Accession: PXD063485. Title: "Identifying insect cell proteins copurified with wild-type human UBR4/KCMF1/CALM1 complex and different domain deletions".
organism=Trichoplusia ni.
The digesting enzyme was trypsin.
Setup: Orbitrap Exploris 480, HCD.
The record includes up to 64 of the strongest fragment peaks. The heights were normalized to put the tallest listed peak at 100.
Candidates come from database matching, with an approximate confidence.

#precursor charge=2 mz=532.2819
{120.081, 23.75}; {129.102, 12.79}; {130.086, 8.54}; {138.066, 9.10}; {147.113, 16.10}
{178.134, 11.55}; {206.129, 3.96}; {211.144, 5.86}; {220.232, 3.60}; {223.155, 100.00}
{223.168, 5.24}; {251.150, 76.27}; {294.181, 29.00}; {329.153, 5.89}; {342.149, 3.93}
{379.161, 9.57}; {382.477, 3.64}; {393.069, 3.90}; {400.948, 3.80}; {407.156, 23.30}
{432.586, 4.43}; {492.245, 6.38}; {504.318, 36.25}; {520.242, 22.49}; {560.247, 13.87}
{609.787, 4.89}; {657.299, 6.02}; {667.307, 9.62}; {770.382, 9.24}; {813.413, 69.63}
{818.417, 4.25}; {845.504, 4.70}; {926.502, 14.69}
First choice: HLPN(-nh3)DPLFK - likely, 70%
Neutral mass: 1062.549 Da
Explained peaks:
ion	m/z
y1 +K	147.113
y2 +F	294.181
y4 +PL	504.318
y7 +PN(-nh3)D	813.413
y8 +L	926.502
b2 +HL	251.150
b5 +PN(-nh3)D	560.247
b6 +P	657.299
b6^2+	329.153
b7 +L	770.382
y1-H2O	129.102
y1-NH3	130.086
a2	223.155
internal LP	211.144
internal PN(-nh3)DP	407.156
internal PN(-nh3)DPL	520.242
internal PN(-nh3)DPLF	667.307
Imm-F	120.081